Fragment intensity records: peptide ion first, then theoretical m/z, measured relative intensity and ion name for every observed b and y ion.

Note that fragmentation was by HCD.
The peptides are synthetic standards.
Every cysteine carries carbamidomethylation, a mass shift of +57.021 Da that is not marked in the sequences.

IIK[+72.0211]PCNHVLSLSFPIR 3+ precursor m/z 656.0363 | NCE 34
[175.12,20] "y(1)"
[227.18,18] "b(2)"
[288.20,5] "y(2)"
[385.26,20] "y(3)"
[427.29,20] "b(3)"
[517.78,2] "b(8)++"
[532.32,15] "y(4)"
[584.85,6] "y(10)++"
[619.36,27] "y(5)"
[641.87,5] "y(11)++"
[732.44,14] "y(6)"
[819.47,58] "y(7)"
[932.56,100] "y(8)"
[1031.62,41] "y(9)"
[1168.68,19] "y(10)"
[1282.73,17] "y(11)"

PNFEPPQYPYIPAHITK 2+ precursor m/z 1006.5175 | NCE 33
[147.11,10] "y(1)"
[212.10,100] "b(2)"
[248.16,12] "y(2)"
[359.17,61] "b(3)"
[361.24,8] "y(3)"
[488.21,41] "b(4)"
[498.30,18] "y(4)"
[585.27,13] "b(5)"
[666.39,93] "y(6)"
[762.91,75] "y(13)++"
[779.48,6] "y(7)"
[810.38,5] "b(7)"
[942.54,9] "y(8)"
[973.44,12] "b(8)"
[1039.59,52] "y(9)"
[1202.66,12] "y(10)"
[1330.72,7] "y(11)"
[1427.77,23] "y(12)"
[1524.82,70] "y(13)"

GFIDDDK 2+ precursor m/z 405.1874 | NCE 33
[147.11,53] "y(1)"
[205.10,20] "b(2)"
[262.14,100] "y(2)"
[377.17,52] "y(3)"
[492.19,92] "y(4)"
[605.28,80] "y(5)"

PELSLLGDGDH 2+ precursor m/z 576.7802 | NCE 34
[156.08,62] "y(1)"
[227.10,100] "b(2)"
[328.13,42] "y(3)"
[340.19,17] "b(3)"
[427.22,11] "b(4)"
[443.15,19] "y(4)"
[500.17,66] "y(5)"
[613.26,37] "y(6)"
[726.34,22] "y(7)"
[813.37,36] "y(8)"
[926.46,43] "y(9)"
[1055.50,12] "y(10)"

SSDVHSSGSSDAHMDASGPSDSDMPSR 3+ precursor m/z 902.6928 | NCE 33
[175.07,8] "b(2)"
[175.12,19] "y(1)"
[262.15,3] "y(2)"
[290.10,59] "b(3)"
[359.20,30] "y(3)"
[389.17,6] "b(4)"
[490.24,100] "y(4)"
[496.21,4] "y(9)++"
[523.70,4] "b(11)++"
[526.23,47] "b(5)"
[568.24,4] "y(11)++"
[613.26,24] "b(6)"
[627.75,34] "b(13)++"
[692.30,56] "y(6)"
[700.29,6] "b(7)"
[750.79,41] "b(15)++"
[757.31,9] "b(8)"
[786.30,15] "b(16)++"
[795.32,12] "y(15)++"
[807.33,10] "y(7)"
[829.82,4] "b(17)++"
[830.84,15] "y(16)++"
[844.34,4] "b(9)"
[858.33,5] "b(18)++"
[894.36,10] "y(8)"
[931.87,4] "y(18)++"
[991.41,51] "y(9)"
[1003.89,7] "y(20)++"
[1046.40,41] "b(11)"
[1047.41,32] "y(21)++"
[1048.44,85] "y(10)"
[1090.93,43] "y(22)++"
[1108.92,5] "b(23)++"
[1117.44,61] "b(12)"
[1135.47,73] "y(11)"
[1159.46,28] "y(23)++"
[1206.51,56] "y(12)"
[1254.50,5] "b(13)"
[1321.53,89] "y(13)"
[1452.57,61] "y(14)"
[1589.63,10] "y(15)"
[1660.67,6] "y(16)"

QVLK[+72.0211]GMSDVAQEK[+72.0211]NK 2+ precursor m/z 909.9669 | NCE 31
[147.11,50] "y(1)"
[228.13,100] "b(2)"
[261.16,69] "y(2)"
[341.22,59] "b(3)"
[461.27,32] "y(3)"
[466.23,37] "b(8)++"
[551.28,8] "b(10)++"
[590.31,57] "y(4)"
[718.37,43] "y(5)"
[789.41,22] "y(6)"
[845.94,13] "y(14)++"
[888.48,10] "y(7)"
[1003.51,3] "y(8)"
[1090.54,24] "y(9)"
[1101.56,9] "b(10)"
[1221.58,7] "y(10)"
[1278.60,65] "y(11)"
[1478.72,13] "y(12)"

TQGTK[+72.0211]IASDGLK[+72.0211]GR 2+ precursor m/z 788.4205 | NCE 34
[175.12,4] "y(1)"
[230.11,27] "b(2)"
[232.14,10] "y(2)"
[287.14,10] "b(3)"
[388.18,5] "b(4)"
[430.23,1] "b(8)++"
[432.26,7] "y(3)"
[545.34,2] "y(4)"
[588.30,4] "b(5)"
[594.83,1] "y(10)++"
[602.36,40] "y(5)"
[701.38,2] "b(6)"
[717.39,11] "y(6)"
[772.42,1] "b(7)"
[804.42,36] "y(7)"
[875.46,100] "y(8)"
[988.54,62] "y(9)"
[1188.66,26] "y(10)"
[1289.71,11] "y(11)"
[1346.73,56] "y(12)"

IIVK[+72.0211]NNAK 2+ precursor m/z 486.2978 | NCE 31
[147.11,21] "y(1)"
[218.15,1] "y(2)"
[227.18,39] "b(2)"
[323.68,3] "y(5)++"
[326.24,1] "b(3)"
[332.19,7] "y(3)"
[373.21,24] "y(6)++"
[429.76,4] "y(7)++"
[446.24,13] "y(4)"
[526.36,1] "b(4)"
[646.35,34] "y(5)"
[745.42,100] "y(6)"
[754.45,1] "b(6)"
[825.48,1] "b(7)"
[858.50,20] "y(7)"

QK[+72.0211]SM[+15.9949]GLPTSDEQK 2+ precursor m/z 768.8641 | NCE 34
[147.11,6] "y(1)"
[275.17,6] "y(2)"
[329.18,14] "b(2)"
[402.69,1] "y(7)++"
[404.21,7] "y(3)"
[416.21,3] "b(3)"
[519.24,6] "y(4)"
[606.27,11] "y(5)"
[620.27,1] "b(5)"
[707.32,5] "y(6)"
[733.35,4] "b(6)"
[804.37,100] "y(7)"
[830.41,1] "b(7)"
[917.46,6] "y(8)"
[931.46,2] "b(8)"
[974.48,17] "y(9)"
[1018.49,6] "b(9)"
[1121.51,5] "y(10)"
[1208.55,18] "y(11)"